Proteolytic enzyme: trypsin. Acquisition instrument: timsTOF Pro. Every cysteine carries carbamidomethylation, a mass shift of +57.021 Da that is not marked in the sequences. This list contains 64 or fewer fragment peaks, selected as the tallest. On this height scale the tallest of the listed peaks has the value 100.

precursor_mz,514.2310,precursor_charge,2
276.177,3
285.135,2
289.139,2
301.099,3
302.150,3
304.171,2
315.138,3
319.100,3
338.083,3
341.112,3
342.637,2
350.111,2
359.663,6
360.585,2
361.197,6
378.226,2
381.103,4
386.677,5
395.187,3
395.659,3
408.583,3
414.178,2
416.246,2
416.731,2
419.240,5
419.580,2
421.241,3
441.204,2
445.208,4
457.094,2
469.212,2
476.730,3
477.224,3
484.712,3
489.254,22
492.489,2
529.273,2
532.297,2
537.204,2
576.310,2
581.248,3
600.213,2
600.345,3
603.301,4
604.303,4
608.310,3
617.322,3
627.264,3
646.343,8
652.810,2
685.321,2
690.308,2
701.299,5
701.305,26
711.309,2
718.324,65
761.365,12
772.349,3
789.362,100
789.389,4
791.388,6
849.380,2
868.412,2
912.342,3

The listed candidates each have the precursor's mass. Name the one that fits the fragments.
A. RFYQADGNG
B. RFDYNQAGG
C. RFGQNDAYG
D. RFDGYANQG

C fits best.

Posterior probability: 90%
Annotated peaks: a2 = 276.177; b5^2+ = 302.150; b6^2+ = 359.663; b3 = 361.197; b7-17^2+ = 386.677; b7^2+ = 395.187; b4 = 489.254; b5 = 603.301; b6-17 = 701.299; b6 = 718.324; a7 = 761.365; b7-17 = 772.349; b7 = 789.362